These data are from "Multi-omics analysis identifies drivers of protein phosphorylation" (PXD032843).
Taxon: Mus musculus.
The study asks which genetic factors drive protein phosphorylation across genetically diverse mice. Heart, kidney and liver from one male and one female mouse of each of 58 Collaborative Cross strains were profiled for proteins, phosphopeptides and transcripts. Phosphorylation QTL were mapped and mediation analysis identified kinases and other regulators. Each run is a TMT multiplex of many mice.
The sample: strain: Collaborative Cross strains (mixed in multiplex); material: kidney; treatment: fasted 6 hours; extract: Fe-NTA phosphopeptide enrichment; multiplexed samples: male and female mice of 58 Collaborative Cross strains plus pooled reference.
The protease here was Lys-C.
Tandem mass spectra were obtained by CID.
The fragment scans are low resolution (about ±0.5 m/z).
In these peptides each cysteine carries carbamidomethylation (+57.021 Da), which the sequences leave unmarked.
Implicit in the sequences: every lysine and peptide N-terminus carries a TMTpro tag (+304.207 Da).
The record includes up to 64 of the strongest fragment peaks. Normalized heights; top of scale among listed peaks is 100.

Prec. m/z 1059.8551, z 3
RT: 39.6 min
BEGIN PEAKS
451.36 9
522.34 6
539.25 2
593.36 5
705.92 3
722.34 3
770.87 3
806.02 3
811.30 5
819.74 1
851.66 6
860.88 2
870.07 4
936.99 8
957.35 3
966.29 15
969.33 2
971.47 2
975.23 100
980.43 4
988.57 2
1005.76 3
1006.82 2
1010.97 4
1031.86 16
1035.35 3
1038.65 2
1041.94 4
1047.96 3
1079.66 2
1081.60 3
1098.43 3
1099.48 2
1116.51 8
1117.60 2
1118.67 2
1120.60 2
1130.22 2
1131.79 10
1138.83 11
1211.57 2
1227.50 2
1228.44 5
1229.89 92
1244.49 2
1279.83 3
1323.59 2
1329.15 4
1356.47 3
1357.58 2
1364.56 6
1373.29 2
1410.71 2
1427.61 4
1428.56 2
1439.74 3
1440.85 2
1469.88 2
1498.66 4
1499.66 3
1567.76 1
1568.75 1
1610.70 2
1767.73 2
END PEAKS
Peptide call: QAQS(+79.97)STEIPLQAESGQGTEEEAAK
Probability: 45%
Other possibilities: QAQSS(+79.97)TEIPLQAESGQGTEEEAAK (40%); QAQSST(+79.97)EIPLQAESGQGTEEEAAK (10%)
Taxon: Mus musculus
Annotation for the first candidate: 451.36 -> y1, 522.34 -> y2, 593.36 -> y3, 705.92 -> y11++, 722.34 -> y4, 806.02 -> y13++, 851.66 -> y5, 870.07 -> y14++, 966.29 -> y16-H2O++, 971.47 -> b16-H3PO4++, 975.23 -> y16++, 980.43 -> y6, 1031.86 -> y17++, 1081.60 -> y7, 1098.43 -> b7-H2O, 1099.48 -> b7-H2O M+1, 1116.51 -> b7, 1117.60 -> b7 M+1, 1131.79 -> b8-H3PO4, 1138.83 -> y8, 1229.89 -> b8, 1279.83 -> b22-H3PO4++, 1323.59 -> y10, 1410.71 -> y11, 1439.74 -> b10, 1440.85 -> b10 M+1, 1469.88 -> b11-H3PO4